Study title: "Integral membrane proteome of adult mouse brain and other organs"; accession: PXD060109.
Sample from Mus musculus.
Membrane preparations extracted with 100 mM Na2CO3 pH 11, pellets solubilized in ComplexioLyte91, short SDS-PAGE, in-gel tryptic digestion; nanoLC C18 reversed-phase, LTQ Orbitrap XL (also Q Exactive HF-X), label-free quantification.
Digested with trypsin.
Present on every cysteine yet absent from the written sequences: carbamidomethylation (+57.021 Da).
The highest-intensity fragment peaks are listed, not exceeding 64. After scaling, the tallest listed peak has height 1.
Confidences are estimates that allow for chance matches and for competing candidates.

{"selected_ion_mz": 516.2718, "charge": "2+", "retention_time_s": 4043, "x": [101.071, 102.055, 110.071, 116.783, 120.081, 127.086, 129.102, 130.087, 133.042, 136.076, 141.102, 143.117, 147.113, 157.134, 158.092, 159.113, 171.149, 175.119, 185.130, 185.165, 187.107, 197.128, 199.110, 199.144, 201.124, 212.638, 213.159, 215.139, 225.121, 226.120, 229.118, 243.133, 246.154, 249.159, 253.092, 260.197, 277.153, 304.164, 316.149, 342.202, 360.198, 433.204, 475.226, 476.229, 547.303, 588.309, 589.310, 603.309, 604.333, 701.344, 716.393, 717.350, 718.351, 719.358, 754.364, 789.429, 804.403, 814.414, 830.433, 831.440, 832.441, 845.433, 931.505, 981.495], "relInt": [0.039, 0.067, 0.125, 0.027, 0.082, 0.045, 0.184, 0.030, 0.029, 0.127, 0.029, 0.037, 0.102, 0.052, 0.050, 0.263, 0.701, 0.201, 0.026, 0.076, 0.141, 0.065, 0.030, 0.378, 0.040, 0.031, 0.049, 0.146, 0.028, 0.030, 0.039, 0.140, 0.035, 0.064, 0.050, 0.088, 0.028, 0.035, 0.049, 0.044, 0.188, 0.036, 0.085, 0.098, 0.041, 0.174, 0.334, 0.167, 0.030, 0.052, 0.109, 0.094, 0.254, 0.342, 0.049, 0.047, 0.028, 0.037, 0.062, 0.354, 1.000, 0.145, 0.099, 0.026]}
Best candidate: SVELGLEER - 99%
Modified residues: none
Chemical formula: C43H74N12O17
Calculated mass: 1030.5295 Da
Error: -0.4 ppm
Explained intensity: 17%
From protein: Adenylate cyclase type 5 (Adcy5, P84309)
Location: 156-164
Peaks accounted for: 159.113 is a2+ | 175.119 is y1+ | 603.309 is y5+ | 845.433 is y7+ | 187.107 is b2+ | 716.393 is y6+ | 102.055 is immonium E | 158.092 is y1-NH3+ | 316.149 is b3+ | 433.204 is y3+ | 304.164 is y2+
Another precursor seems to contribute: VVLEIDNAR, 2+, precursor 514.79. Ions: 199.144 is b2+ | 246.154 is y2+ | 360.198 is y3+ | 475.226 is y4+ | 588.309 is y5+ | 717.350 is y6+ | 830.433 is y7+